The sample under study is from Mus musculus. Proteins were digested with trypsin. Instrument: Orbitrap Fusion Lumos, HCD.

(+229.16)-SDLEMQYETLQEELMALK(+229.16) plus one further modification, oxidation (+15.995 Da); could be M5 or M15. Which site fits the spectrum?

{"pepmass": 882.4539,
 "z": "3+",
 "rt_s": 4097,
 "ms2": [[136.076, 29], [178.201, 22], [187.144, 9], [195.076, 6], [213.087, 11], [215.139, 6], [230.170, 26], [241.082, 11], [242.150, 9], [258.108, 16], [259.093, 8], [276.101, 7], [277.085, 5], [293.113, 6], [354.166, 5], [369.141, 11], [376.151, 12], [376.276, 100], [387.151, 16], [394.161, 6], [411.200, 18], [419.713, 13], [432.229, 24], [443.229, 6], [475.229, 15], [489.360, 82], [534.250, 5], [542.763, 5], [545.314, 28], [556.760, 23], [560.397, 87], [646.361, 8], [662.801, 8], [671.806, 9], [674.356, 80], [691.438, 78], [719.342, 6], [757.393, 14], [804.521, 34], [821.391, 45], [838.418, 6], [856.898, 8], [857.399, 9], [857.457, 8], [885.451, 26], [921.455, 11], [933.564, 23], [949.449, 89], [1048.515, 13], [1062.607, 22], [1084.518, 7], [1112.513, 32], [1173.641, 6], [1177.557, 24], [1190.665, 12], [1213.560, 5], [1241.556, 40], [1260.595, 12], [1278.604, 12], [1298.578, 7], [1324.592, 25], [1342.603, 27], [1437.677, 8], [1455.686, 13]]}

A fit to y4 at 691.438, b5 at 821.391 and b6 at 949.449 is obtained with M5 and not with M15. It sits on M5: (+229.16)-SDLEM(+15.99)QYETLQEELMALK(+229.16).

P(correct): 0.99
Peak labels: 376.276: y1, 949.449: b6, 560.397: y3, 489.360: y2, 674.356: b4, 691.438: y4, 821.391: b5, 1241.556: b8, 804.521: y5, 1112.513: b7, 136.076: Y immonium, 545.314: b3, 1342.603: b9, 885.451: b6-CH4SO, 230.170: whole tag, 1324.592: b9-H2O, 1177.557: b8-CH4SO, 432.229: b2, 933.564: y6, 1062.607: y7, 258.108: internal QE, 387.151: internal QEE, 757.393: b5-CH4SO, 1048.515: b7-CH4SO, 1455.686: b10, 376.151: internal YET-H2O, 1190.665: y8, 1278.604: b9-CH4SO, 241.082: internal EE-H2O, 369.141: internal QEE-H2O, 921.455: a6, 187.144: internal TL-CO, 242.150: internal LQ, 1437.677: b10-H2O, 259.093: internal EE, 646.361: a4, 276.101: internal M(+15.99)Q, 1084.518: a7, 215.139: internal TL, 394.161: internal YET, 1173.641: y8-NH3, 293.113: internal YE, 1213.560: a8, 277.085: internal EM(+15.99)